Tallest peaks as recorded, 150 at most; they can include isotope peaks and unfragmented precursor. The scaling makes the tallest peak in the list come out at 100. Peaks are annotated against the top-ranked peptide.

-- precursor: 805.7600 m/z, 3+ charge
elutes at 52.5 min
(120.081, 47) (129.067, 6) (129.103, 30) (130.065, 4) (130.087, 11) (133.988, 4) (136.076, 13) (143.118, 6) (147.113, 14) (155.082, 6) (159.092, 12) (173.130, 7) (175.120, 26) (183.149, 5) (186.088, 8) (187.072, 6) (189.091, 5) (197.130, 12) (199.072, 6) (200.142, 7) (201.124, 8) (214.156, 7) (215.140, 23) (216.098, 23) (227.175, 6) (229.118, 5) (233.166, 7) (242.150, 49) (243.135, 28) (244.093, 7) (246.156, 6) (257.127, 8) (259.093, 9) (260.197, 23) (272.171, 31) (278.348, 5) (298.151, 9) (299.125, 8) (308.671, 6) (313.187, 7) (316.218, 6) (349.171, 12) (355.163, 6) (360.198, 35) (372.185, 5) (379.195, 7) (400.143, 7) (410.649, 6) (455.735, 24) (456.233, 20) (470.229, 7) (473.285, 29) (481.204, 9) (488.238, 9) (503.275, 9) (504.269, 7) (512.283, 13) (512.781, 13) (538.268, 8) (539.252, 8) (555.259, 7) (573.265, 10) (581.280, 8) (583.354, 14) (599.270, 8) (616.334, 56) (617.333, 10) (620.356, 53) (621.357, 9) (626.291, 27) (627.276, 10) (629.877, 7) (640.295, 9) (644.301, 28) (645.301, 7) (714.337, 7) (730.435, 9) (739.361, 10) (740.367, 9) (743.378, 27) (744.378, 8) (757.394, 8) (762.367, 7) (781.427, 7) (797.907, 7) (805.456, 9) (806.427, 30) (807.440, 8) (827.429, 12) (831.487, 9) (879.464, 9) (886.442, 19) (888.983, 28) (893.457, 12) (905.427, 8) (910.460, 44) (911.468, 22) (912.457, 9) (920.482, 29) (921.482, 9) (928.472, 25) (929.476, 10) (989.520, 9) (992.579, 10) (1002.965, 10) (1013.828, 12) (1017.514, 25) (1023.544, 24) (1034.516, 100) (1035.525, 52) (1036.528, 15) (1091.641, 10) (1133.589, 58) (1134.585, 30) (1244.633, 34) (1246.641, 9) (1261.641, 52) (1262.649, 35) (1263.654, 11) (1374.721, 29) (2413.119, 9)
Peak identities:
| m/z | ion |
|---|---|
| 1034.516 | y8 |
| 1133.589 | y9 |
| 620.356 | y5 |
| 1261.641 | y10 |
| 1035.525 | y8 iso1 |
| 242.150 | b2 |
| 120.081 | imm(F) |
| 910.460 | b9-H2O |
| 360.198 | y3 |
| 1262.649 | y10 iso1 |
| 1244.633 | y10-NH3 |
| 1134.585 | y9 iso1 |
| 473.285 | y4 |
| 920.482 | y7 |
| 1374.721 | y11 |
| 175.120 | y1 |
| 928.472 | b9 |
| 1023.544 | b10-H2O |
| 215.140 | int(LT) |
| 216.098 | int(QD-CO) |
| 911.468 | b9-H2O iso1 |
| 1036.528 | y8 iso2 |
| 197.130 | int(LT-H2O) |
| 159.092 | imm(W) |
| 827.429 | b8 |
| 1263.654 | y10 iso2 |
| 929.476 | b9 iso1 |
| 921.482 | y7 iso1 |
| 640.295 | b6-NH3 |
| 621.357 | y5 iso1 |
| 539.252 | b5-NH3 |
| 538.268 | b5-H2O |
| 186.088 | int(NA) |
| 714.337 | b7 |
| 313.187 | b3 |
| 214.156 | a2 |
| 244.093 | int(QD) |
| 227.175 | int(IL) |
| 246.156 | y2 |
Assignment: QLAQDTGLTILQVNNWFINAR, probability 0.90
Modifications: none; Formula: C108H171N31O32; Mass error: -5.2 ppm; Explained intensity: 51%

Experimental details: Organism(s): Homo sapiens. The sample was digested using trypsin. Method used for fragmentation: HCD.